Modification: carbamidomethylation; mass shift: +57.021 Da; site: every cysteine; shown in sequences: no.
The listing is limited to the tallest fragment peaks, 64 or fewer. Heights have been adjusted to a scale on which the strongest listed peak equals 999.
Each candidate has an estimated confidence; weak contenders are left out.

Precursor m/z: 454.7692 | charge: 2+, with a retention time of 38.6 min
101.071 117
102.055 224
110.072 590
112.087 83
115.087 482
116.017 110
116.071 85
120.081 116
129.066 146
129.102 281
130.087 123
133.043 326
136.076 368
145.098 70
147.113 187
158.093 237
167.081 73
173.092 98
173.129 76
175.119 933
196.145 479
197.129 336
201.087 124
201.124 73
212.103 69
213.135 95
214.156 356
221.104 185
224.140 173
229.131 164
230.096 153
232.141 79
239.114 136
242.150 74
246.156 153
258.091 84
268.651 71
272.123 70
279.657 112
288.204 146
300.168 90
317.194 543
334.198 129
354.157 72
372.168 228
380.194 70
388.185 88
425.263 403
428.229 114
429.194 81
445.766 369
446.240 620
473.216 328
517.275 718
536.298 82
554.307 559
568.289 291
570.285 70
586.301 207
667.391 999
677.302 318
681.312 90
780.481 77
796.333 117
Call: QIIEHLR
ID confidence: confident
Precursor mass error: -0.1 ppm
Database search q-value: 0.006
Taxon: Bombyx mori
Neutral mass: 907.524 Da
Labelled peaks: [(101.071, "a1"), (102.055, "E immonium"), (110.072, "H immonium"), (112.087, "R-NH3 immonium"), (158.093, "y1-NH3"), (175.119, "y1"), (214.156, "a2"), (224.140, "b2-H2O"), (242.150, "b2"), (268.651, "y4-H2O²⁺"), (288.204, "y2"), (334.198, "y5²⁺"), (380.194, "internal IEH"), (425.263, "y3"), (445.766, "precursor-H2O²⁺"), (536.298, "y4-H2O"), (554.307, "y4"), (667.391, "y5"), (780.481, "y6")]
Likely also present: AYHTIPCAEAAR, charge 3, m/z 453.89; its peaks: y2 246.156, y3 317.194, b3 372.168, y4 446.240, b4 473.216, y5 517.275, b5 586.301, y6 677.302

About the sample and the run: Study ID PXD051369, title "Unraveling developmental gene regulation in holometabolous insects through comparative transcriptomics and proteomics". Derived from Bombyx mori. Conditions of this sample: material: whole animal; time: pupa, day 3 post-pupation; stage: pupa. Enzymatic digestion was performed using trypsin. The measurements used Orbitrap Exploris 480 as the mass spectrometer and HCD for fragmentation.